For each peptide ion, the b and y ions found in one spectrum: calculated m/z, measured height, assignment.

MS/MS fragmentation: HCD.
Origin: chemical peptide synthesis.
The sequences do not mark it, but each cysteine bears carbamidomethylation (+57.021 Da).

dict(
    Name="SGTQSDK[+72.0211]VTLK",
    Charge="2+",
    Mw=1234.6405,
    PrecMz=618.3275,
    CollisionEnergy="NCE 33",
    ms2=[
    (145.061, 109, "b2+"),
    (147.113, 338, "y1+"),
    (246.108, 139, "b3+"),
    (260.197, 154, "y2+"),
    (361.245, 377, "y3+"),
    (374.167, 23, "b4+"),
    (460.313, 180, "y4+"),
    (495.777, 27, "y8++"),
    (660.429, 156, "y5+"),
    (775.456, 273, "y6+"),
    (862.488, 1000, "y7+"),
    (990.547, 229, "y8+"),
    (1091.594, 35, "y9+")
]
)

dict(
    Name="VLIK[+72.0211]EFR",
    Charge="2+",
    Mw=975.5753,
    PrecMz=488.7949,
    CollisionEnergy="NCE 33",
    ms2=[
    (175.119, 176, "y1+"),
    (213.160, 246, "b2+"),
    (322.187, 169, "y2+"),
    (326.177, 25, "y4++"),
    (382.719, 135, "y5++"),
    (439.261, 34, "y6++"),
    (451.230, 166, "y3+"),
    (526.360, 6, "b4+"),
    (651.346, 614, "y4+"),
    (764.430, 1000, "y5+"),
    (877.514, 216, "y6+")
]
)

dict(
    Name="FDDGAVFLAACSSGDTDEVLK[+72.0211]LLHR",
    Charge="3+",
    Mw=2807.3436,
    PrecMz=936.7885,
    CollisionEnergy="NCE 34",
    ms2=[
    (175.119, 1000, "y1+"),
    (263.103, 249, "b2+"),
    (312.178, 496, "y2+"),
    (378.130, 188, "b3+"),
    (425.262, 823, "y3+"),
    (435.151, 122, "b4+"),
    (506.188, 421, "b5+"),
    (538.346, 697, "y4+"),
    (648.370, 104, "y10++"),
    (738.462, 422, "y5+"),
    (777.910, 123, "y13++"),
    (821.426, 127, "y14++"),
    (851.546, 768, "y6+"),
    (936.446, 511, "b9+"),
    (950.615, 288, "y7+"),
    (1079.657, 409, "y8+"),
    (1194.684, 368, "y9+"),
    (1295.732, 419, "y10+"),
    (1410.759, 248, "y11+"),
    (1467.780, 499, "y12+"),
    (1554.812, 458, "y13+"),
    (1641.844, 650, "y14+")
]
)

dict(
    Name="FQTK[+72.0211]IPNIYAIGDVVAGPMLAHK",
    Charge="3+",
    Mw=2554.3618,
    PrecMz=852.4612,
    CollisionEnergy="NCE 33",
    ms2=[
    (147.113, 441, "y1+"),
    (276.134, 217, "b2+"),
    (284.172, 103, "y2+"),
    (355.209, 75, "y3+"),
    (377.182, 55, "b3+"),
    (377.207, 39, "y7++"),
    (468.293, 52, "y4+"),
    (507.785, 92, "b8++"),
    (577.298, 98, "b4+"),
    (589.316, 43, "b9++"),
    (690.382, 229, "b5+"),
    (696.386, 133, "y6+"),
    (753.408, 271, "y7+"),
    (824.445, 449, "y8+"),
    (901.478, 146, "b7+"),
    (923.513, 325, "y9+"),
    (933.501, 69, "y18++"),
    (1014.562, 166, "b8+"),
    (1022.582, 208, "y10+"),
    (1137.609, 106, "y11+"),
    (1177.625, 46, "b9+"),
    (1194.630, 477, "y12+"),
    (1307.714, 152, "y13+"),
    (1378.751, 1000, "y14+"),
    (1541.814, 131, "y15+"),
    (1865.994, 52, "y18+")
]
)

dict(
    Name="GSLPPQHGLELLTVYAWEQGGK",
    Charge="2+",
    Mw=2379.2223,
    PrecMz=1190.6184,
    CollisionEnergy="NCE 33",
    ms2=[
    (145.061, 127, "b2+"),
    (147.113, 381, "y1+"),
    (204.134, 229, "y2+"),
    (258.145, 272, "b3+"),
    (261.156, 667, "y3+"),
    (355.198, 251, "b4+"),
    (389.214, 419, "y4+"),
    (518.257, 440, "y5+"),
    (704.336, 641, "y6+"),
    (775.373, 473, "y7+"),
    (938.437, 496, "y8+"),
    (1062.050, 1000, "y19++"),
    (1242.684, 229, "b12+")
]
)

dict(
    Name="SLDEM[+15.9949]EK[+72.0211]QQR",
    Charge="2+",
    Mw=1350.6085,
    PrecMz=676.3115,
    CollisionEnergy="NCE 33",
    ms2=[
    (175.119, 900, "y1+"),
    (201.123, 622, "b2+"),
    (303.178, 547, "y2+"),
    (316.150, 498, "b3+"),
    (431.236, 940, "y3+"),
    (445.193, 62, "b4+"),
    (454.219, 138, "y6++"),
    (631.352, 685, "y4+"),
    (632.796, 469, "y9++"),
    (721.271, 74, "b6+"),
    (760.395, 1000, "y5+"),
    (907.430, 674, "y6+"),
    (921.387, 134, "b7+"),
    (1036.473, 381, "y7+"),
    (1151.500, 866, "y8+")
]
)

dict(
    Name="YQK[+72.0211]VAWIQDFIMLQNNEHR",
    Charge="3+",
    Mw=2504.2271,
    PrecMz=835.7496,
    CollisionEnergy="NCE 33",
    ms2=[
    (175.119, 1000, "y1+"),
    (292.129, 112, "b2+"),
    (492.245, 211, "b3+"),
    (797.365, 150, "y6+"),
    (910.449, 234, "y7+"),
    (1041.489, 400, "y8+"),
    (1154.573, 156, "y9+"),
    (1204.600, 195, "b9+"),
    (1301.642, 154, "y10+"),
    (1544.727, 184, "y12+")
]
)

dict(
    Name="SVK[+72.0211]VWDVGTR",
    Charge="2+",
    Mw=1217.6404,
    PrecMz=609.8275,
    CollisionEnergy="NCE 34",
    ms2=[
    (175.119, 109, "y1+"),
    (187.108, 102, "b2+"),
    (276.167, 12, "y2+"),
    (333.188, 111, "y3+"),
    (387.224, 433, "b3+"),
    (432.257, 511, "y4+"),
    (472.248, 7, "b8++"),
    (486.292, 20, "b4+"),
    (516.777, 34, "y8++"),
    (547.283, 215, "y5+"),
    (672.372, 10, "b5+"),
    (733.363, 1000, "y6+"),
    (832.431, 797, "y7+"),
    (1032.547, 559, "y8+")
]
)

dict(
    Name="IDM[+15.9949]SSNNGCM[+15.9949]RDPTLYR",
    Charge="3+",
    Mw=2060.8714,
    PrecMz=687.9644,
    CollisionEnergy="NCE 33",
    ms2=[
    (175.119, 206, "y1+"),
    (229.118, 245, "b2+"),
    (338.182, 31, "y2+"),
    (376.154, 117, "b3+"),
    (460.751, 29, "y7++"),
    (534.269, 18, "y8++"),
    (552.314, 24, "y4+"),
    (649.367, 1000, "y5+")
]
)

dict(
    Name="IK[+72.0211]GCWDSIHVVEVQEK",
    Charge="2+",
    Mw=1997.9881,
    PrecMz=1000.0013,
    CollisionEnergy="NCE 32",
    ms2=[
    (147.113, 217, "y1+"),
    (276.155, 414, "y2+"),
    (314.207, 1000, "b2+"),
    (371.229, 450, "b3+"),
    (404.214, 355, "y3+"),
    (503.282, 558, "y4+"),
    (584.322, 15, "y10++"),
    (632.325, 598, "y5+"),
    (717.339, 8, "b5+"),
    (731.393, 632, "y6+"),
    (748.864, 11, "b12++"),
    (814.891, 35, "y13++"),
    (830.462, 278, "y7+"),
    (843.401, 35, "y14++"),
    (967.521, 637, "y8+"),
    (1032.482, 25, "b8+"),
    (1080.605, 127, "y9+"),
    (1167.637, 135, "y10+"),
    (1282.664, 105, "y11+"),
    (1468.743, 114, "y12+"),
    (1685.795, 7, "y14+")
]
)

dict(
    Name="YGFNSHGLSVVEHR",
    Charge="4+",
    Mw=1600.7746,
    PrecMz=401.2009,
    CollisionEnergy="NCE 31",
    ms2=[
    (156.593, 84, "y2++"),
    (175.119, 1000, "y1+"),
    (221.092, 199, "b2+"),
    (270.648, 177, "y4++"),
    (320.182, 42, "y5++"),
    (345.189, 97, "y9+++"),
    (353.651, 48, "b6++"),
    (363.698, 40, "y6++"),
    (368.160, 74, "b3+"),
    (412.214, 78, "y11+++"),
    (438.704, 23, "b8++"),
    (441.220, 550, "y3+"),
    (448.751, 29, "y8++"),
    (461.237, 73, "y12+++"),
    (480.244, 211, "y13+++"),
    (482.220, 25, "b9++"),
    (517.281, 309, "y9++"),
    (540.289, 702, "y4+"),
    (560.797, 56, "y10++"),
    (617.818, 303, "y11++"),
    (639.357, 99, "y5+"),
    (645.809, 19, "b12++"),
    (726.389, 207, "y6+"),
    (763.316, 4, "b7+"),
    (839.473, 28, "y7+"),
    (896.495, 91, "y8+"),
    (963.432, 54, "b9+"),
    (1062.500, 23, "b10+")
]
)

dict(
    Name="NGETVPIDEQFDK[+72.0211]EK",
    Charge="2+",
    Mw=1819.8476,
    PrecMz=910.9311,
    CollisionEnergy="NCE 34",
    ms2=[
    (147.113, 34, "y1+"),
    (172.072, 153, "b2+"),
    (301.114, 194, "b3+"),
    (402.162, 161, "b4+"),
    (476.271, 107, "y3+"),
    (501.230, 17, "b5+"),
    (591.298, 79, "y4+"),
    (660.820, 87, "y10++"),
    (738.367, 100, "y5+"),
    (866.425, 71, "y6+"),
    (995.468, 100, "y7+"),
    (1110.495, 161, "y8+"),
    (1223.579, 48, "y9+"),
    (1320.632, 1000, "y10+"),
    (1419.700, 61, "y11+"),
    (1520.748, 51, "y12+")
]
)

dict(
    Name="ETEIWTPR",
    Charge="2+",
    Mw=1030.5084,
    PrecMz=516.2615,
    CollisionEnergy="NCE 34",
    ms2=[
    (175.119, 275, "y1+"),
    (231.098, 96, "b2+"),
    (272.172, 287, "y2+"),
    (336.695, 12, "y5++"),
    (360.140, 66, "b3+"),
    (373.219, 410, "y3+"),
    (559.299, 1000, "y4+"),
    (672.383, 385, "y5+"),
    (801.425, 318, "y6+"),
    (902.473, 27, "y7+")
]
)

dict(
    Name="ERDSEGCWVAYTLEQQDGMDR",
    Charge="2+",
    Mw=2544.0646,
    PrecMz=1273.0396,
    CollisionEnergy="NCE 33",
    ms2=[
    (175.119, 573, "y1+"),
    (401.178, 184, "b3+"),
    (478.208, 1000, "y4+"),
    (617.253, 148, "b5+"),
    (849.352, 144, "y7+"),
    (1091.479, 122, "y9+"),
    (1190.490, 91, "b10+"),
    (1192.526, 147, "y10+"),
    (1208.518, 184, "y20++"),
    (1355.590, 103, "y11+"),
    (1426.627, 230, "y12+"),
    (1525.695, 98, "y13+"),
    (1696.727, 88, "b14+"),
    (1928.827, 61, "y16+")
]
)